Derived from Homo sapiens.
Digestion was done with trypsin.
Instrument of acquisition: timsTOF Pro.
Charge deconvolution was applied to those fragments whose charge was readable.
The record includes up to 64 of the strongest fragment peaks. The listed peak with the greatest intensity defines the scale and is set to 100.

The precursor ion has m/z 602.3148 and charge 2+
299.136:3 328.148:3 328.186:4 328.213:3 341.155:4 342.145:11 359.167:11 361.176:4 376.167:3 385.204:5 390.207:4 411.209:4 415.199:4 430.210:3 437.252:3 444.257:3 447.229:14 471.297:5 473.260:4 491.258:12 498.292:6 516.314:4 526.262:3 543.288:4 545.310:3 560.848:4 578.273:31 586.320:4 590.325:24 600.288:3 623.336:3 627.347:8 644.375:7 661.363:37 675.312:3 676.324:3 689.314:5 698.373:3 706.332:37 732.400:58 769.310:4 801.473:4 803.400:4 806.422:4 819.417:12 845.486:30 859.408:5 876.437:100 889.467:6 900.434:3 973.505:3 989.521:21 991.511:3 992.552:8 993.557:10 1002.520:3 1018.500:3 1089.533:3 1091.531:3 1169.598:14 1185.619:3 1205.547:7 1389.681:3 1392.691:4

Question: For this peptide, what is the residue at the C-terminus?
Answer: Residue: arginine (R).

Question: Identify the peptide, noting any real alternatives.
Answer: N(deam)VIGLQMGTNR (fairly confident)

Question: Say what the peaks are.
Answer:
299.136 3 ?
328.148 3 ?
328.186 4 b3
328.213 3 ?
341.155 4 ?
342.145 11 ?
359.167 11 ?
361.176 4 ?
376.167 3 ?
385.204 5 b4
390.207 4 y3
411.209 4 ?
415.199 4 ?
430.210 3 y4-NH3
437.252 3 ?
444.257 3 ?
447.229 14 y4
471.297 5 ?
473.260 4 ?
491.258 12 ?
498.292 6 b5
516.314 4 ?
526.262 3 ?
543.288 4 ?
545.310 3 ?
560.848 4 ?
578.273 31 y5
586.320 4 ?
590.325 24 ?
600.288 3 ?
623.336 3 ?
627.347 8 ?
644.375 7 ?
661.363 37 ?
675.312 3 ?
676.324 3 ?
689.314 5 y6-NH3
698.373 3 ?
706.332 37 y6
732.400 58 ?
769.310 4 ?
801.473 4 ?
803.400 4 ?
806.422 4 ?
819.417 12 y7
845.486 30 ?
859.408 5 y8-NH3
876.437 100 y8
889.467 6 ?
900.434 3 ?
973.505 3 ?
989.521 21 y9
991.511 3 ?
992.552 8 ?
993.557 10 ?
1002.520 3 ?
1018.500 3 ?
1089.533 3 ?
1091.531 3 ?
1169.598 14 ?
1185.619 3 ?
1205.547 7 ?
1389.681 3 ?
1392.691 4 ?

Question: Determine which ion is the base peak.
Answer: That's y8 at m/z 876.437, in other words the last 8 residues (GLQMGTNR), charge 1+.

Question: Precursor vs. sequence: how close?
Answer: Computed m/z 602.3112, giving +6.1 ppm error.

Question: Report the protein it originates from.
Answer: Transgelin-2 (TAGLN2, P37802), residues 172 to 182.